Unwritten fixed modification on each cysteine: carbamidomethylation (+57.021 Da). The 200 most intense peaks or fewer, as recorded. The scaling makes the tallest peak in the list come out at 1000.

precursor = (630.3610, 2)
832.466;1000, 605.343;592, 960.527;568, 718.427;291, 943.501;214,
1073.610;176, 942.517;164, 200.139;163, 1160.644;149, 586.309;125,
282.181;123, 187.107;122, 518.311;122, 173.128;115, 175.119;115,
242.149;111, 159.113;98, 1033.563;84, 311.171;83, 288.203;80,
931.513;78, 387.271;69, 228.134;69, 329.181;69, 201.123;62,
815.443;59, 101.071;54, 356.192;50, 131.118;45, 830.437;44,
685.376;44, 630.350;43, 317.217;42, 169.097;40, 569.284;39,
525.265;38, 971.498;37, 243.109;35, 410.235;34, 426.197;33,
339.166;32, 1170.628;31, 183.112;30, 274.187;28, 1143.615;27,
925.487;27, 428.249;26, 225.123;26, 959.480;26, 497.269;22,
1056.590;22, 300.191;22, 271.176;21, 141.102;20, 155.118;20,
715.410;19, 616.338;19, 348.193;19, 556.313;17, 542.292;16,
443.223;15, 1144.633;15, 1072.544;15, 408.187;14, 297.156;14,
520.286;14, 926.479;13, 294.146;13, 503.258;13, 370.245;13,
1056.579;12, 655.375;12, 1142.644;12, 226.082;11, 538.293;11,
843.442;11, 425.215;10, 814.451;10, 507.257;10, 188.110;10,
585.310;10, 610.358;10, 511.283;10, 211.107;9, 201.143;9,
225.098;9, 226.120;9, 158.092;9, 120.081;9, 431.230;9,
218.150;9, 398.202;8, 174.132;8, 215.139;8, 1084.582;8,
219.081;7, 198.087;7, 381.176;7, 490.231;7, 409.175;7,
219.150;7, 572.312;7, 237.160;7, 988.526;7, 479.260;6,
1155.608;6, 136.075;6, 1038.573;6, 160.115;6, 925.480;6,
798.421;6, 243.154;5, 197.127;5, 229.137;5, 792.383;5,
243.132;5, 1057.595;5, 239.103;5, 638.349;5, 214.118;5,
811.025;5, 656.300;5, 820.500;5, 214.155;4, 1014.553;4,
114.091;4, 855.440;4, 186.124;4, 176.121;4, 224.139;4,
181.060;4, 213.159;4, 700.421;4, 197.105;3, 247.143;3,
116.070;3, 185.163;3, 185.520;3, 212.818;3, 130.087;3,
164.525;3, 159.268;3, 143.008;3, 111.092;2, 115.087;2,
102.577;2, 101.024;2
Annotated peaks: [(101.071, "imm(Q)"), (158.092, "y1-NH3"), (159.113, "a2"), (160.115, "a2 13C"), (169.097, "b2-H2O"), (173.128, "internal SL-CO"), (174.132, "internal SL-CO 13C"), (175.119, "y1"), (176.121, "y1 13C"), (183.112, "internal SL-H2O"), (185.163, "internal VL-CO"), (187.107, "b2"), (188.110, "b2 13C"), (200.139, "internal NL-CO"), (201.123, "internal SL"), (201.143, "internal NL-CO 13C"), (213.159, "internal VL"), (214.155, "internal LQ-CO"), (219.081, "internal SM"), (228.134, "internal NL"), (229.137, "internal NL 13C"), (242.149, "internal LQ"), (243.109, "internal QN"), (243.154, "internal LQ 13C"), (271.176, "y2-NH3"), (282.181, "b3-H2O"), (288.203, "y2"), (300.191, "b3"), (311.171, "internal SLQ-H2O"), (329.181, "internal SLQ"), (356.192, "internal LQN"), (370.245, "y3-NH3"), (387.271, "y3"), (410.235, "b4-H2O"), (428.249, "b4"), (431.230, "internal LSMV"), (443.223, "internal SLQN"), (518.311, "y4"), (525.265, "b5-NH3"), (542.292, "b5"), (572.312, "y10-NH3++"), (605.343, "y5"), (638.349, "b6-NH3"), (655.375, "b6"), (700.421, "y6-H2O"), (718.427, "y6"), (815.443, "y7-NH3"), (832.466, "y7"), (855.440, "b8-H2O"), (942.517, "y8-H2O"), (943.501, "y8-NH3"), (960.527, "y8"), (1056.590, "y9-NH3"), (1057.595, "y9-NH3 13C"), (1073.610, "y9"), (1143.615, "y10-NH3"), (1160.644, "y10")]
Proposed peptides:
* VSLQNLSMVLR (prob. 0.99)
Modifications: none | Chemical formula: C54H98N16O16S | Calculated mass: 1258.7067 Da | Mass error: +0.6 ppm | Precursor neutral mass: 1258.707 Da

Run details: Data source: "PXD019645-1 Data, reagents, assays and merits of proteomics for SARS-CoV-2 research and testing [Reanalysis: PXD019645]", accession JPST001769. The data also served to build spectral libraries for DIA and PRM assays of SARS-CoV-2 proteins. Digestion of the proteins employed trypsin. The instrument used was Orbitrap Fusion Lumos.